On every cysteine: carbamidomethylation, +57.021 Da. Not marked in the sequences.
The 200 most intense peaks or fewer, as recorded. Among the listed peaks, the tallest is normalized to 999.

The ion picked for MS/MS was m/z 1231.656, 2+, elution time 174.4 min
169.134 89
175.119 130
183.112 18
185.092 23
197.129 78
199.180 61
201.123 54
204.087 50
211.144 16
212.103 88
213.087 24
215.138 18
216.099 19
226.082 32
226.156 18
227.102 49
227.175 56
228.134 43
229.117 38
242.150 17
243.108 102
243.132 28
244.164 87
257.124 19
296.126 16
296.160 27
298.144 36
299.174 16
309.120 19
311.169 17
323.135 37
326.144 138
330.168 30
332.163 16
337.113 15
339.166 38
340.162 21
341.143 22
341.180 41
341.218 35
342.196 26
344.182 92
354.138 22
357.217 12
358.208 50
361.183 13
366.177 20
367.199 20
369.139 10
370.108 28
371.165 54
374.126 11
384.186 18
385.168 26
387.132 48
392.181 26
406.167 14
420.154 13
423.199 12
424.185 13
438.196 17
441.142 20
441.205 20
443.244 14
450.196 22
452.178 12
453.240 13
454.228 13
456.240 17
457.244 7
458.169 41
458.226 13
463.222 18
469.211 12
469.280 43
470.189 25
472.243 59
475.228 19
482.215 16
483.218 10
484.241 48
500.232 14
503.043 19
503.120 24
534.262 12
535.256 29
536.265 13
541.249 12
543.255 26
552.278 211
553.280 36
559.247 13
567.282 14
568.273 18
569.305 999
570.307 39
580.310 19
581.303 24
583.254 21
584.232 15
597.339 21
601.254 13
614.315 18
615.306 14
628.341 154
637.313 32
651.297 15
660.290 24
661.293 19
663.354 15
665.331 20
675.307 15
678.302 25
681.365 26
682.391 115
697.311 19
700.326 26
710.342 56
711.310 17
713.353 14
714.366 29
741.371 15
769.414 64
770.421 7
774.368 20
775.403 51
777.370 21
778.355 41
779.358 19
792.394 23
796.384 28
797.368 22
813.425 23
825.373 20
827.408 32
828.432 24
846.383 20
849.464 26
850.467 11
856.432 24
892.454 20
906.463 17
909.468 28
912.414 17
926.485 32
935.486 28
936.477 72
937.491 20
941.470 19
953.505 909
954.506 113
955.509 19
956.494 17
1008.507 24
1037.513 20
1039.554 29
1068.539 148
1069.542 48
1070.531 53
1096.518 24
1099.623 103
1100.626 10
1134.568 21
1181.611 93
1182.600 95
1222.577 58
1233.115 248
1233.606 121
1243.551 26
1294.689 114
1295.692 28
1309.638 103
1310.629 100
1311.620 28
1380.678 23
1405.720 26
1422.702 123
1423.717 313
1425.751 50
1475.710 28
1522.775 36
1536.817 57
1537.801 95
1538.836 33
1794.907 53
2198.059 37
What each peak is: 183.112 (SL-H2O internal), 185.092 (PS internal), 199.180 (a2), 201.123 (SL internal), 211.144 (LP internal), 212.103 (PN internal), 213.087 (DP internal), 215.138 (LE-CO internal), 226.156 (y2-H2O), 227.175 (b2), 228.134 (LN internal), 229.117 (EV internal), 243.108 (NQ internal), 243.132 (LE internal), 244.164 (y2), 257.124 (QQ internal), 326.144 (PNN internal), 341.180 (y3-NH3), 341.218 (b3), 358.208 (y3), 371.165 (NQQ internal), 423.199 (PNNP internal), 458.226 (QTEV internal), 469.280 (b4), 472.243 (y4), 552.278 (y5-NH3), 553.280 (y5-NH3 13C), 569.305 (y5), 570.307 (y5 13C), 580.310 (b5-NH3), 597.339 (b5), 681.365 (b6-NH3), 682.391 (y6), 769.414 (y7), 770.421 (y7 13C), 827.408 (b7), 856.432 (y8), 909.468 (b8-NH3), 926.485 (b8), 935.486 (y9-H2O), 936.477 (y9-NH3), 953.505 (y9), 954.506 (y9 13C), 955.509 (y9 13C2), 1068.539 (y10), 1069.542 (y10 13C), 1181.611 (y11), 1294.689 (y12), 1295.692 (y12 13C), 1405.720 (y13-H2O), 1423.717 (y13), 1536.817 (y14)
Best candidate: LLNQQTEVLELLDPSSLPNNPK, very strong
PTMs: none; Explained intensity: 52%; Cleavages seen: 18 of 21; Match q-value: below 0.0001; From protein: Lipase maturation factor (A0A3Q0KDM3); Position in protein: 509-530; Protein's organism: Schistosoma mansoni; Order not fixed by the main ion series: T6-E7, P21-K22

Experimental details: Organism(s): Schistosoma mansoni. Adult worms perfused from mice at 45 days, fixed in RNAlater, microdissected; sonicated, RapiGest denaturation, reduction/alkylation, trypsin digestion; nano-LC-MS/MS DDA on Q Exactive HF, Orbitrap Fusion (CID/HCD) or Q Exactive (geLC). Recorded for this sample: material: male posterior third (back end); time: adult, 45 days after mouse infection; sex: male. Proteolysis: trypsin.